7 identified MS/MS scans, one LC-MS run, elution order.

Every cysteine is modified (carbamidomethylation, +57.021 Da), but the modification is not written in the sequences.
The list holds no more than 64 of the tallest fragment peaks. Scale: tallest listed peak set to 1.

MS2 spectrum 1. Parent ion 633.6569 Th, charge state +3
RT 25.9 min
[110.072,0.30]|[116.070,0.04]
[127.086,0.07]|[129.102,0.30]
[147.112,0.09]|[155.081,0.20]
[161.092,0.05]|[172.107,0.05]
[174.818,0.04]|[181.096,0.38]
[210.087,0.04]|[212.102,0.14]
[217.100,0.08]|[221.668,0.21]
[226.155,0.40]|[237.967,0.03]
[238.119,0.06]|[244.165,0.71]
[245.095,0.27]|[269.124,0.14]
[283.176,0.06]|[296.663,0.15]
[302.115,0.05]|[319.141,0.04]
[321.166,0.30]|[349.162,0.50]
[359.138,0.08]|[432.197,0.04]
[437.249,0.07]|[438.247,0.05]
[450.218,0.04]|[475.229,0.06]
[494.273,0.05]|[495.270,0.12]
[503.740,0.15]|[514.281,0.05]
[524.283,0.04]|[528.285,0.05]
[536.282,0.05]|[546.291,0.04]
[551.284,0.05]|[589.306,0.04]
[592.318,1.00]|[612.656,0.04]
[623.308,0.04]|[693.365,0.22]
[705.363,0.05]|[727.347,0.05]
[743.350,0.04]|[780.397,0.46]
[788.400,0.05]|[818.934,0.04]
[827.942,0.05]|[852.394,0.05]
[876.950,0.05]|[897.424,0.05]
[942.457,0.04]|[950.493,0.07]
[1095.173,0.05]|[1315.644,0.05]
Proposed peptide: M(ox)PGGPKPGGGPGLSTPGGHPK - almost certain
Monoisotopic mass: 1897.9469 Da
From protein: Splicing factor, proline- and glutamine-rich (SFPQ, P23246)
Neutral mass: 1897.949 Da
Annotated peaks: 110.072: immonium H | 127.086: PG-CO internal | 129.102: y1-H2O | 147.112: y1 | 155.081: PG internal | 181.096: b2-CH4SO | 212.102: PGG internal | 217.100: a2 | 226.155: y2-H2O | 238.119: b3-CH4SO | 244.165: y2 | 245.095: b2 | 269.124: PGGG internal | 283.176: GPK internal | 296.663: y6^2 | 302.115: b3 | 349.162: PGGH internal | 359.138: b4 | 437.249: PGGPK internal | 438.247: y4 | 475.229: b11^2 | 494.273: PKPGGG internal | 495.270: y5 | 503.740: b12^2 | 524.283: y11^2 | 551.284: b13-H2O^2 | 592.318: y6 | 693.365: y7 | 780.397: y8 | 788.400: b10-CH4SO | 818.934: y19-H2O^2 | 827.942: y19^2 | 852.394: b10 | 950.493: y10

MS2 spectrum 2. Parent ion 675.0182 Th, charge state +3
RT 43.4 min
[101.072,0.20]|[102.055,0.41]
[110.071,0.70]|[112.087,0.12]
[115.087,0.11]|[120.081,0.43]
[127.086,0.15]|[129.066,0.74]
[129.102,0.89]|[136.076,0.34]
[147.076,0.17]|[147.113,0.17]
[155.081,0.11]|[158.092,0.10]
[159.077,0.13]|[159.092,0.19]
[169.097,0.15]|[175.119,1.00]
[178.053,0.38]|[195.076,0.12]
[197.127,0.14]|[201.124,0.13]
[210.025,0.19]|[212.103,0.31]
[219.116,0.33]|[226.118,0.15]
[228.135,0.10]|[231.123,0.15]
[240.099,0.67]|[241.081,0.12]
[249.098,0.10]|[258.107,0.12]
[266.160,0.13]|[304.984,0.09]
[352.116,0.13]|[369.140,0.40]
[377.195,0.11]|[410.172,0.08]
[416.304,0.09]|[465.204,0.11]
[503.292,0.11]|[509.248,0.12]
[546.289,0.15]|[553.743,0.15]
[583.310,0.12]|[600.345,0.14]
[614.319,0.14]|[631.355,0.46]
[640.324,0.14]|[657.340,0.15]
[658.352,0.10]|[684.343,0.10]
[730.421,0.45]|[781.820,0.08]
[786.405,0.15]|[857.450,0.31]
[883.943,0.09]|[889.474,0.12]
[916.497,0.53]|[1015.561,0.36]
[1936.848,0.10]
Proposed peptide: EQELDQHKVWVQQSIR - highly likely
Monoisotopic mass: 2022.0283 Da
From protein: Transcription factor E2F4 (E2F4, Q16254)
Neutral mass: 2022.033 Da
Annotated peaks: 101.072: immonium Q | 102.055: a1 | 110.071: immonium H | 112.087: immonium R-NH3 | 158.092: y1-NH3 | 159.092: immonium W | 175.119: y1 | 201.124: SI internal | 228.135: VQ internal | 240.099: b2-H2O | 241.081: b2-NH3 | 258.107: b2 | 266.160: HK internal | 369.140: b3-H2O | 503.292: y4 | 509.248: DQHK internal | 614.319: y5-NH3 | 631.355: y5 | 730.421: y6 | 916.497: y7 | 1015.561: y8

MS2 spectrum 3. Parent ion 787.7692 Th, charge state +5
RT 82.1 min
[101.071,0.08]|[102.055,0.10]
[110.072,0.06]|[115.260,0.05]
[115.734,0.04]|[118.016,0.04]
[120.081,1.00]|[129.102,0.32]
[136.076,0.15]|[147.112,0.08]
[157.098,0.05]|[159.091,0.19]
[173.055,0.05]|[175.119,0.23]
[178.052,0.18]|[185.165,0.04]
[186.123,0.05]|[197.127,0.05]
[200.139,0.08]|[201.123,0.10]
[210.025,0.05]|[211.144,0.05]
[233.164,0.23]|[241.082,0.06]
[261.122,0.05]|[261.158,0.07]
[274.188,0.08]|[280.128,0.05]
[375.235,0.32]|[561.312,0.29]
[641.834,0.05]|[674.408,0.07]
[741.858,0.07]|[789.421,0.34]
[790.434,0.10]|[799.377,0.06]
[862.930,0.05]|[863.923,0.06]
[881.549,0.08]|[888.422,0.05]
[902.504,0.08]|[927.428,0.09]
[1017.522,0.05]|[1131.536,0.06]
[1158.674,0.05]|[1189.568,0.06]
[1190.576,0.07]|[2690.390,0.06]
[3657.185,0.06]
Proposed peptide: NLHTHHFPSPLSNNQEVSAFGEDGEGDDLDLWTVR isolated at M+1 - highly likely
Monoisotopic mass: 3932.7990 Da
From protein: Stromal cell-derived factor 2-like protein 1 (SDF2L1, Q9HCN8)
Neutral mass: 3933.810 Da (M+1 peak)
Annotated peaks: 101.071: immonium Q | 102.055: immonium E | 110.072: immonium H | 120.081: immonium F | 159.091: immonium W | 173.055: DG internal | 175.119: y1 | 200.139: a2 | 201.123: LS internal | 211.144: PL internal | 274.188: y2 | 375.235: y3 | 561.312: y4 | 674.408: y5 | 741.858: b13^2 | 789.421: y6 | 862.930: b15^2 | 902.504: y7 | 927.428: b16^2 | 1017.522: y8 | 1189.568: y10 | 1190.576: y10 isotope

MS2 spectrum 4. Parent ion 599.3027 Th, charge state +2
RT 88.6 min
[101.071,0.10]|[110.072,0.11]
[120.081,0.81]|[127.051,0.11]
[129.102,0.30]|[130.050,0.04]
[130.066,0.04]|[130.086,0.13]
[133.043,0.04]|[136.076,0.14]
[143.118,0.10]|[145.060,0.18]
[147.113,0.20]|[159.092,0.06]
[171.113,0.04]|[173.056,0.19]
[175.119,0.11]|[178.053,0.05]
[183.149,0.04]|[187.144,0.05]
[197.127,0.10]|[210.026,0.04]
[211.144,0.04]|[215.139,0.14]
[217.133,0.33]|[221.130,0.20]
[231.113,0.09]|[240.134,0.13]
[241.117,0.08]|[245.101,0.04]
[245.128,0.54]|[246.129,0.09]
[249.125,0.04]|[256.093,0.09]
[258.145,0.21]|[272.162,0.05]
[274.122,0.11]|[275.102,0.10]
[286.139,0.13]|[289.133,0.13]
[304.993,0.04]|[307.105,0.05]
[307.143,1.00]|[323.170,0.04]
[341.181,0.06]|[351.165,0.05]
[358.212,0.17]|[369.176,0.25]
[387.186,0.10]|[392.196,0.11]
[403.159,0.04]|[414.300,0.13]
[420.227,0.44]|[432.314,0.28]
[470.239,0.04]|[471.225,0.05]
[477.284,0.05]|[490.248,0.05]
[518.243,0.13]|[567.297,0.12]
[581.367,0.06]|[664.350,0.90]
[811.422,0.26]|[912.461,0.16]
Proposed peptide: N(deam)GLTFPFICK - almost certain
Monoisotopic mass: 1196.5900 Da
From protein: Inositol-tetrakisphosphate 1-kinase (ITPK1, Q13572)
Neutral mass: 1196.591 Da
Annotated peaks: 120.081: immonium F | 129.102: y1-H2O | 130.086: y1-NH3 | 133.043: immonium C(cam) | 143.118: GL-CO internal | 145.060: a2 | 147.113: y1 | 171.113: GL internal | 173.056: b2 | 187.144: LT-CO internal | 197.127: LT-H2O internal | 215.139: LT internal | 217.133: FP-CO internal | 221.130: TF-CO internal | 231.113: TF-H2O internal | 245.128: FP internal | 246.129: IC-CO internal | 249.125: TF internal | 258.145: a3 | 272.162: GLT internal | 274.122: IC internal | 286.139: b3 | 289.133: y2-H2O | 307.143: y2 | 358.212: PFI internal | 369.176: b4-H2O | 387.186: b4 | 392.196: FPF internal | 420.227: y3 | 518.243: PFIC internal | 567.297: y4 | 664.350: y5 | 811.422: y6 | 912.461: y7

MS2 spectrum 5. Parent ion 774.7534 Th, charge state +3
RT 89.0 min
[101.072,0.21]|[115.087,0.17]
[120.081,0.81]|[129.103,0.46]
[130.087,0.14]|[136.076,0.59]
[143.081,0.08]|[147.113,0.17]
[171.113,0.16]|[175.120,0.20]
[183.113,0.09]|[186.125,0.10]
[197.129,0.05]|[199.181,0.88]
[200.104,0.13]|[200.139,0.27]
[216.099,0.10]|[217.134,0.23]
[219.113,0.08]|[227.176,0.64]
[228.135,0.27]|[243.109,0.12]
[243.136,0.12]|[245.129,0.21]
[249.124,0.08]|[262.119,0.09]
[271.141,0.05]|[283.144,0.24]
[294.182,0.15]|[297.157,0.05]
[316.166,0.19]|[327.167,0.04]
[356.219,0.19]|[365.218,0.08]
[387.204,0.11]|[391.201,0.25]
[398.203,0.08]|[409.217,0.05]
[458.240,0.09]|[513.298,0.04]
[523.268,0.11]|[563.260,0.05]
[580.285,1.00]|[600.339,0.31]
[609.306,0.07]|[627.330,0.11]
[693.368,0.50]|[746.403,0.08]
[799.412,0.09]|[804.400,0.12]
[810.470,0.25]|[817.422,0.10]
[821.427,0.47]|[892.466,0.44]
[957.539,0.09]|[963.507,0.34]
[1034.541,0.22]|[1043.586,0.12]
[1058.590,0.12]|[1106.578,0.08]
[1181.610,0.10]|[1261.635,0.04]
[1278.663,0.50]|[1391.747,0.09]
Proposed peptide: LLEFNQGKLPFAAAQIGNSFR isolated at M+1 - highly likely
Monoisotopic mass: 2320.2328 Da
From protein: Glycine--tRNA ligase (GARS1, P41250)
Neutral mass: 2321.238 Da (M+1 peak)
Annotated peaks: 101.072: immonium Q | 115.087: AA-CO internal | 120.081: immonium F | 143.081: AA internal | 171.113: IG internal | 175.120: y1 | 186.125: GK internal | 199.181: a2 | 200.104: AQ internal | 217.134: PF-CO internal | 219.113: FA internal | 227.176: b2 | 243.109: NQ internal | 243.136: LE internal | 245.129: PF internal | 262.119: FN internal | 271.141: AAQ internal | 316.166: PFA internal | 356.219: b3 | 387.204: PFAA internal | 409.217: y3 | 458.240: PFAAA internal | 513.298: b9-H2O^2 | 523.268: y4 | 563.260: y5-NH3 | 580.285: y5 | 693.368: y6 | 804.400: y7-NH3 | 821.427: y7 | 892.466: y8 | 963.507: y9 | 1034.541: y10 | 1043.586: b9 | 1181.610: y11 | 1261.635: y12-NH3 | 1278.663: y12 | 1391.747: y13

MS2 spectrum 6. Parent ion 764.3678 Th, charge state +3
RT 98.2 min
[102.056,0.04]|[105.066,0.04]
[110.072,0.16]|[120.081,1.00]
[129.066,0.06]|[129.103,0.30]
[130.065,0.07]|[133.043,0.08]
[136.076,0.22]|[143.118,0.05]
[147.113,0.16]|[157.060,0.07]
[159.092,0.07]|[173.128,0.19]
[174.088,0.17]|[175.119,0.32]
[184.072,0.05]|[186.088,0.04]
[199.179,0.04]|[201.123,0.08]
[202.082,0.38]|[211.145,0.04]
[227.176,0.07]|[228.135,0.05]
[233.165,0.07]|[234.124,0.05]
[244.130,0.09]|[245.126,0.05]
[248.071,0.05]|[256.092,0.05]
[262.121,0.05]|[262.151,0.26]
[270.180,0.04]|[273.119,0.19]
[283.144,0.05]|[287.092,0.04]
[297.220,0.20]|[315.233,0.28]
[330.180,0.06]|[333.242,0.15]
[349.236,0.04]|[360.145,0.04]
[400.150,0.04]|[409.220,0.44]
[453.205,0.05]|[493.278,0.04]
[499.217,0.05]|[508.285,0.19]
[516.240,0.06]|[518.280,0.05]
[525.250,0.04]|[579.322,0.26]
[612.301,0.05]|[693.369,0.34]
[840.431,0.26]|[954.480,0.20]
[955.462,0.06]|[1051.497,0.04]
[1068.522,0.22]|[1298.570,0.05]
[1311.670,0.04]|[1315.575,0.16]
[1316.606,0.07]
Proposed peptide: NSASGVLFSLSCNNFNAVFSR - almost certain
Monoisotopic mass: 2290.0801 Da
From protein: Neurofibromin (NF1, P21359)
Neutral mass: 2290.082 Da
Annotated peaks: 120.081: immonium F | 133.043: immonium C(cam) | 173.128: SL-CO internal | 174.088: a2 | 175.119: y1 | 184.072: b2-H2O | 186.088: NA internal | 201.123: SL internal | 202.082: b2 | 244.130: SGV internal | 245.126: a3 | 248.071: SC internal | 256.092: b3-NH3 | 262.151: y2 | 270.180: GVL internal | 273.119: b3 | 360.145: b4 | 400.150: b5-NH3 | 409.220: y3 | 499.217: b6-NH3 | 508.285: y4 | 516.240: b6 | 579.322: y5 | 612.301: b7-NH3 | 693.369: y6 | 840.431: y7 | 954.480: y8 | 1051.497: y9-NH3 | 1068.522: y9 | 1298.570: y11-NH3 | 1315.575: y11

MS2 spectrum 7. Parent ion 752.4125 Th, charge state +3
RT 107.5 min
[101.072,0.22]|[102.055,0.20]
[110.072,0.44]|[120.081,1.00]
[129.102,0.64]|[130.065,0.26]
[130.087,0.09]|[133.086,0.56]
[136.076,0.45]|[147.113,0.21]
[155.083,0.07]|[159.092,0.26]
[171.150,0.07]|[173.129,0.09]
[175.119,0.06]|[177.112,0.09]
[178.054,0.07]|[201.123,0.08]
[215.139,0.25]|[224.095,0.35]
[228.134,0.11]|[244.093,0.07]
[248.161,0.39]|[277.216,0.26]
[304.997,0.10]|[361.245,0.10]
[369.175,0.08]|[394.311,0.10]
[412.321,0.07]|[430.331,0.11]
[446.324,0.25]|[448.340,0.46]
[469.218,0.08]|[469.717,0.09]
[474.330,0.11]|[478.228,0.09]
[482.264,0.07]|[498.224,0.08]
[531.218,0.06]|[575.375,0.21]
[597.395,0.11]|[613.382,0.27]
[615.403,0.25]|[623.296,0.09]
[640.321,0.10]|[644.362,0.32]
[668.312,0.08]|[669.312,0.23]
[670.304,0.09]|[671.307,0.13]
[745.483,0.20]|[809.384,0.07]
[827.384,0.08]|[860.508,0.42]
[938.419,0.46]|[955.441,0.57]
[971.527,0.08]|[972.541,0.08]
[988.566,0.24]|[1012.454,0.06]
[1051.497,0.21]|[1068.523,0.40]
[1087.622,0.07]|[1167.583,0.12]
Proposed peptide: QLNHFWEIVVQDGITLITK isolated at M+1 - highly likely
Monoisotopic mass: 2253.2158 Da
From protein: X-ray repair cross-complementing protein 5 (XRCC5, P13010)
Neutral mass: 2254.216 Da (M+1 peak)
Annotated peaks: 101.072: a1 | 102.055: immonium E | 110.072: immonium H | 120.081: immonium F | 129.102: y1-H2O | 130.087: y1-NH3 | 147.113: y1 | 159.092: immonium W | 215.139: IT internal | 228.134: LN internal | 244.093: QD internal | 248.161: y2 | 361.245: y3 | 469.218: b7-H2O^2 | 469.717: b7-H2O^2 isotope | 474.330: y4 | 478.228: b7^2 | 575.375: y5 | 623.296: b5-NH3 | 640.321: b5 | 745.483: y7 | 860.508: y8 | 938.419: b7-NH3 | 955.441: b7 | 988.566: y9 | 1051.497: b8-NH3 | 1068.523: b8 | 1167.583: b9

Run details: Sample origin: Homo sapiens. Experimental condition: material: colon tissue; method: LC-MS/MS, Q Exactive HF. Proteins were subjected to digestion with trypsin. The technique used to fragment the peptides was HCD.